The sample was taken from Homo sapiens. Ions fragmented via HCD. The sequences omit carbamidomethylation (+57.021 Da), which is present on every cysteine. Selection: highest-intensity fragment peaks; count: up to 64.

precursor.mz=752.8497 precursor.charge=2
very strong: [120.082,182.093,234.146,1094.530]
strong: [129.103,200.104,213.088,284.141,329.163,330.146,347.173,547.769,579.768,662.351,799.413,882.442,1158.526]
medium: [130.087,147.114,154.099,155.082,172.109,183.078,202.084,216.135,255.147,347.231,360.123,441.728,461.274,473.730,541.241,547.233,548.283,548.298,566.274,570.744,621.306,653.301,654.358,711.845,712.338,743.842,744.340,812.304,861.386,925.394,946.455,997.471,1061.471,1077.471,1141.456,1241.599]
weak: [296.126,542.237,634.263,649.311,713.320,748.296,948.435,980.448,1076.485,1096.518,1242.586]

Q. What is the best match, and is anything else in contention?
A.
1) QAFPDM[+15.9949]HNSNISK | 99%

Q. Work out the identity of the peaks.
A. [(120.082, "imm F"), (129.103, "y_1-18"), (130.087, "y_1-17"), (147.114, "y_1"), (172.109, "a_2"), (182.093, "b_2-18"), (183.078, "b_2-17"), (200.104, "b_2"), (202.084, "NS internal"), (213.088, "PD internal"), (216.135, "y_2-18"), (234.146, "y_2"), (329.163, "b_3-18"), (330.146, "b_3-17"), (347.173, "b_3"), (347.231, "y_3"), (360.123, "PDM[+15.9949] internal"), (441.728, "y_8-64^2+"), (461.274, "y_4"), (473.730, "y_8^2+"), (541.241, "b_5-18"), (547.769, "y_10-64^2+"), (579.768, "y_10^2+"), (621.306, "y_11-64^2+"), (653.301, "y_11^2+"), (662.351, "y_6"), (743.842, "p-18^2+"), (744.340, "p-17^2+"), (799.413, "y_7"), (882.442, "y_8-64"), (946.455, "y_8"), (997.471, "y_9-64"), (1061.471, "y_9"), (1094.530, "y_10-64"), (1158.526, "y_10"), (1241.599, "y_11-64")]